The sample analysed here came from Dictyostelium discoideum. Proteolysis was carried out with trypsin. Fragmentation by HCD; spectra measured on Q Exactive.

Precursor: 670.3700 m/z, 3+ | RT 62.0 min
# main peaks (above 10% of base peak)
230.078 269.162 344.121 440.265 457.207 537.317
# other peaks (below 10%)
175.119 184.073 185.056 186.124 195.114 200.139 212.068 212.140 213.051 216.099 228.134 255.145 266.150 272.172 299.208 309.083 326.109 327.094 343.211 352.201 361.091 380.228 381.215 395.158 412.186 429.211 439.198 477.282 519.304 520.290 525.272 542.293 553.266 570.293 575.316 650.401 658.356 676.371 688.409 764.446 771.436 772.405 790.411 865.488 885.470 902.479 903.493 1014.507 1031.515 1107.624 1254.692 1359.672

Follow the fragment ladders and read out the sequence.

The uncharged mass of the precursor at m/z 670.3700 (3+) is 2008.088 Da.

y ions in order from the C-terminus, measured from water plus a proton (19.018):
y1 175.119: +156.101 = R
y2 272.172: +97.053 = P
y3 343.211: +71.039 = A
y4 440.265: +97.054 = P
y5 537.317: +97.052 = P
y6 650.401: +113.084 = L/I
y7 764.446: +114.045 = N
y8 865.488: +101.042 = T
y10 1107.624: +242.136 = a gap consistent with E + L/I, or K + N
y11 1254.692: +147.068 = F
Gap from the last y ion to MH+: 754.40 = a gap that this step does not resolve

For the b series, read from the N-terminus and start from a proton (1.007):
b2 230.078: +229.071 = a gap consistent with D + N
b3 344.121: +114.043 = N
b4 457.207: +113.086 = L/I
b5 570.293: +113.086 = L/I
b 902.479: +332.186 = a gap that this step does not resolve
b 1031.515: +129.036 = E

The complement of y 1254.692 lies 185.12 from b 570.293: a gap consistent with G + K
The complement of y 865.488 lies 113.10 from b 1031.515: L/I

From these steps alone: [gap 229.071]NLL[gap 185.12]FELTNLPPAPR. L = Leu or Ile.

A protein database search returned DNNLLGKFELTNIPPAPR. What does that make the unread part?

- DN: calculated 229.070, observed 229.071
- GK: calculated 185.116, observed 185.12
Calculated mass 2008.074 Da; observed 2008.088 Da.

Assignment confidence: 0.99
Annotation: 175.119 -> y1 | 186.124 -> internal-GK | 195.114 -> internal-PP | 200.139 -> internal-NL-28 | 212.068 -> b2-18 | 213.051 -> b2-17 | 216.099 -> internal-TN | 228.134 -> internal-NL | 230.078 -> b2 | 255.145 -> y2-17 | 266.150 -> internal-PPA | 269.162 -> y5^2+ | 272.172 -> y2 | 299.208 -> internal-LGK | 326.109 -> b3-18 | 327.094 -> b3-17 | 343.211 -> y3 | 344.121 -> b3 | 429.211 -> a4 | 439.198 -> b4-18 | 440.265 -> y4 | 457.207 -> b4 | 520.290 -> y5-17 | 537.317 -> y5 | 542.293 -> a5 | 553.266 -> b5-17 | 570.293 -> b5 | 650.401 -> y6 | 764.446 -> y7 | 865.488 -> y8 | 902.479 -> b8 | 1031.515 -> b9 | 1107.624 -> y10 | 1254.692 -> y11